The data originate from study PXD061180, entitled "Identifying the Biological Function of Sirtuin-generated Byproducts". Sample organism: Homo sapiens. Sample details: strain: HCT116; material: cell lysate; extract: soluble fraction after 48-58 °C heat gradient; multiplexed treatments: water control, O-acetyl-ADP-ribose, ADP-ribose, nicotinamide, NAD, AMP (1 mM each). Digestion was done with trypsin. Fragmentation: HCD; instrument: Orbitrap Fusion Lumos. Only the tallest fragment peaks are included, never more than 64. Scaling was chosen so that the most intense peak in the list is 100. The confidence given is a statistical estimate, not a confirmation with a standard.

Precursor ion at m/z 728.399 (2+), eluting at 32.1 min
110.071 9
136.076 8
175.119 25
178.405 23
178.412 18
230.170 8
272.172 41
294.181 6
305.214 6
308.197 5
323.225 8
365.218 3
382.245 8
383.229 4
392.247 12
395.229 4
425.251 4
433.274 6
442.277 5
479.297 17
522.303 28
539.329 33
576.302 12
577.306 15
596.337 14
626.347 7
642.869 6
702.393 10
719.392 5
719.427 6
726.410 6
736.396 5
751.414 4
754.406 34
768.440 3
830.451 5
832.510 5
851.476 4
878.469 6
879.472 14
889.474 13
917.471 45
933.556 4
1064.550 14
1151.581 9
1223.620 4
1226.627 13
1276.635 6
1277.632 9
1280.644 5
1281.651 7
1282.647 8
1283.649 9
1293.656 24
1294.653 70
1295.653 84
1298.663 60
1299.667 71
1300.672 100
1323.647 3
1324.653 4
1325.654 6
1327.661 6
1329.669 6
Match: [TMTpro]-SFSQYPPLGR (confidence 99%)
Theoretical neutral mass: 1454.7843 Da | Residues the ladder does not order: F2-S3, P7-G9
Peak annotations: b5 = 917.47, b4 = 754.41, y5 = 539.33, y5-NH3 = 522.30, y1 = 175.12, y9 = 1064.55, a5 = 889.47, b1 = 392.25, y6 = 702.39, immonium Y = 136.08, b3 = 626.35, cleaved tag = 305.21, a4 = 726.41, y4 = 442.28, parent-H2O(2+) = 719.39, b4-H2O = 736.40, internal PPL = 308.20, y7 = 830.45, y4-NH3 = 425.25, internal PPLG = 365.22